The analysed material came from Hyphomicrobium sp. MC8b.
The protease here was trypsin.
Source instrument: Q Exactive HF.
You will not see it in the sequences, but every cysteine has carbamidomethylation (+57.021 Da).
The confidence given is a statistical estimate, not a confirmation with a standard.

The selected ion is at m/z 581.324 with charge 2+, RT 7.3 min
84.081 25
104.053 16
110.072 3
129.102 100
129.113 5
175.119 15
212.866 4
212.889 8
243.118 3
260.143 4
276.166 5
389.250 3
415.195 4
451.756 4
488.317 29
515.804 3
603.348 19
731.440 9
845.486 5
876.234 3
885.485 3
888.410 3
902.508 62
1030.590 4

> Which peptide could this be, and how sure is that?
MKGNKDVITR, probability 99%

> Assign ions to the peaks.
Imm-K-NH3 = 84.081 | Imm-M = 104.053 | Imm-R = 129.113 | y1 = 175.119 | b2-NH3 = 243.118 | b2 = 260.143 | y2 = 276.166 | y3 = 389.250 | int. GNKD = 415.195 | y8++ = 451.756 | y4 = 488.317 | y9++ = 515.804 | y5 = 603.348 | y6 = 731.440 | y7 = 845.486 | y8-NH3 = 885.485 | y8 = 902.508 | y9 = 1030.590

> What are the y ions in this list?
y1, y2, y3, y4, y5, y6, y7, y8 and y9.

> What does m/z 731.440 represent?
The ion at m/z 731.440 is y6, corresponding to the last 6 residues (KDVITR), charge 1+.

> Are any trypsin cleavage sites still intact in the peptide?
The chain stayed uncut after K2 and K5, which makes 2.

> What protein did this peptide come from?
Bacterioferritin (HYPDE_36588, N0B614, Hyphomicrobium denitrificans), residues 1 to 10.